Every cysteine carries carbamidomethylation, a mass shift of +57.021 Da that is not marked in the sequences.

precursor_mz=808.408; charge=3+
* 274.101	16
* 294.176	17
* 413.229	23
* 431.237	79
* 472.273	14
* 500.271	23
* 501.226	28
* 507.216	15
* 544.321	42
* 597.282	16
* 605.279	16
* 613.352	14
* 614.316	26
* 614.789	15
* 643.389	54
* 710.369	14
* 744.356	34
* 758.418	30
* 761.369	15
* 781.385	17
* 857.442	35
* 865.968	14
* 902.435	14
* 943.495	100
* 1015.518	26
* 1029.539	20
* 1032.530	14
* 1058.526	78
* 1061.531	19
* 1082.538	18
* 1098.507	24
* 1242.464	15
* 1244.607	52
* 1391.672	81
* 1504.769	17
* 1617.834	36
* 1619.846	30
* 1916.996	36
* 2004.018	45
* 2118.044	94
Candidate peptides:
1. ASFNSGELLLFWDGQDVIHFK, probability 0.99
Elemental formula: C114H163N27O32
Intensity explained: 75%
Bond coverage: 15 of 20
Protein's organism: Mus musculus
Labelled peaks: y8 = 943.495; y18 = 2118.044; y11 = 1391.672; y3 = 431.237; y9 = 1058.526; y5 = 643.389; y10 = 1244.607; y17 = 2004.018; y4 = 544.321; y16 = 1916.996; y13 = 1617.834; y14-NH3²⁺ = 857.442; y12-NH3²⁺ = 744.356; y6 = 758.418; b10-NH3 = 1015.518; y3-H2O = 413.229; y2 = 294.176; y12 = 1504.769; internal SGE = 274.101; b5 = 507.216; b9-NH3 = 902.435; y14²⁺ = 865.968; b10 = 1032.530

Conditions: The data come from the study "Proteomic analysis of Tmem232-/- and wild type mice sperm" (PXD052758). The sample material stems from Mus musculus. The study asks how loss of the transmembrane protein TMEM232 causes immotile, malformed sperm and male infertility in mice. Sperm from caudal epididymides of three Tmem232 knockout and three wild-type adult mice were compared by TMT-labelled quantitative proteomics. The sample: material: sperm from caudal epididymis; time: 8 weeks old; multiplexed genotypes: Tmem232 knockout and wild type. The proteins were cleaved with trypsin. Which instrument? timsTOF Pro. Charge deconvolution was applied to those fragments whose charge was readable.